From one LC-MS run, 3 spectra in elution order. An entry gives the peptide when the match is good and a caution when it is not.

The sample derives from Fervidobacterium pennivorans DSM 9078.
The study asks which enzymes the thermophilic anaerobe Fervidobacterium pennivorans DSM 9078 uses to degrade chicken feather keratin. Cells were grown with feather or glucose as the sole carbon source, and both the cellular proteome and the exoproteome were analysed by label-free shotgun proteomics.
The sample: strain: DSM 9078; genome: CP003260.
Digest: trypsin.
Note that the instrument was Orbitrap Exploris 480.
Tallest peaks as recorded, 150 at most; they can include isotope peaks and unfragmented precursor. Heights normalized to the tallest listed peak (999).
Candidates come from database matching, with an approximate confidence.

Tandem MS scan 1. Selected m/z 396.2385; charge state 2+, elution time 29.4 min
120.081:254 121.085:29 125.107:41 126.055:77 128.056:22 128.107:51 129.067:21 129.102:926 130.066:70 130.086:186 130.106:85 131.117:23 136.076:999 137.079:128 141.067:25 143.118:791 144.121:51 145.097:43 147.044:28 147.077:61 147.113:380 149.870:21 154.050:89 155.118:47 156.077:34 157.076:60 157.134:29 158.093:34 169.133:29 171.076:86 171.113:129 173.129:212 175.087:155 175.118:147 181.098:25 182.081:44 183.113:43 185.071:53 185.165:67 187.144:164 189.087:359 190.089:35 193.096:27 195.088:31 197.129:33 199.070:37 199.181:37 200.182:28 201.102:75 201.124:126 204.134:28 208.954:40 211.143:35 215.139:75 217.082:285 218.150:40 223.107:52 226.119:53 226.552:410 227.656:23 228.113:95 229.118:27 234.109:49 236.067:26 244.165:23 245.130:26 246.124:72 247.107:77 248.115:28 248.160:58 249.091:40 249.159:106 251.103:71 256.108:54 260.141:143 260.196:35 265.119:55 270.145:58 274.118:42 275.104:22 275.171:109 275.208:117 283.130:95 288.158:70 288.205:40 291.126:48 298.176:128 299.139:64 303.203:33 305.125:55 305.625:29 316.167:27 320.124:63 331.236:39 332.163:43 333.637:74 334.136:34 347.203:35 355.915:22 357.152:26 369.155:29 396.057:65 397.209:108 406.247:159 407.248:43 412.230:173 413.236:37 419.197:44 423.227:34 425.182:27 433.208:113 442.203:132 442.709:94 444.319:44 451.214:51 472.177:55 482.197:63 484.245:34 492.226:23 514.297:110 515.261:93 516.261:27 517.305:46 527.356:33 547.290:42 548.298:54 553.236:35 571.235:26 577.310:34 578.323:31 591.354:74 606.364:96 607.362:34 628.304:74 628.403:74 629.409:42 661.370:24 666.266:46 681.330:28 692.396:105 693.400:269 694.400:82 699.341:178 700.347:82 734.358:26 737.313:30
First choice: VTM[+15.9949]LAIK (high)
Mods: oxidation on M3 | Bond coverage: 6 of 6 | Observed mass: 790.462 Da | Order taken from the database: none
Annotated peaks: y1-H2O+ = 129.102, y1-NH3+ = 130.086, y1-H2O+ isotope = 130.106, y1+ = 147.113, a2+ = 173.129, b2-H2O+ = 183.113, b2+ = 201.124, y2+ = 260.196, y3+ = 331.236, y4+ = 444.319, y5-CH4SO+ = 527.356, y5+ = 591.354, y6-CH4SO+ = 628.403, y6-CH4SO+ isotope = 629.409, y6+ = 692.396

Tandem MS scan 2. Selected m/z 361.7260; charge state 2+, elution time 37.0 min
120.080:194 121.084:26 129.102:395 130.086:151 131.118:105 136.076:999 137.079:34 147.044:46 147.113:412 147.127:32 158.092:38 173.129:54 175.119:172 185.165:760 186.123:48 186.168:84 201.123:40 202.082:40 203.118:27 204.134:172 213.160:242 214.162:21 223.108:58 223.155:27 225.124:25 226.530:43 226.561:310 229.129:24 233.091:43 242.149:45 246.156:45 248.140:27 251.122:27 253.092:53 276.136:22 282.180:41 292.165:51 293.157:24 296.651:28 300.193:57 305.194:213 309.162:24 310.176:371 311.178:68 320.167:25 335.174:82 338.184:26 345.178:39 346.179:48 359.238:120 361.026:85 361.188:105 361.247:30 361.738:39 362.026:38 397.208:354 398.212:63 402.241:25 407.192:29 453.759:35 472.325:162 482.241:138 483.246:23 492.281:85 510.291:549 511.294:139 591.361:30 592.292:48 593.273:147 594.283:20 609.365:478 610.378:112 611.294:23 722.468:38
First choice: no reliable match
Observed mass: 721.437 Da

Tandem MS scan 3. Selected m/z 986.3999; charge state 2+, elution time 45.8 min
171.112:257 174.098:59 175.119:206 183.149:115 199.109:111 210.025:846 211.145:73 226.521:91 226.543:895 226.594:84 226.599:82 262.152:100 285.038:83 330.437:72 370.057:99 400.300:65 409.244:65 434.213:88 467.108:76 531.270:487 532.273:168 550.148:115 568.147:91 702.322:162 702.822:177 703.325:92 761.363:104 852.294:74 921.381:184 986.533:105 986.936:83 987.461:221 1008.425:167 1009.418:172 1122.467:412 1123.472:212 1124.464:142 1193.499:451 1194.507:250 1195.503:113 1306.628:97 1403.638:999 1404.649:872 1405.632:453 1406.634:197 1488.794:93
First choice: no confident match
Observed mass: 1970.785 Da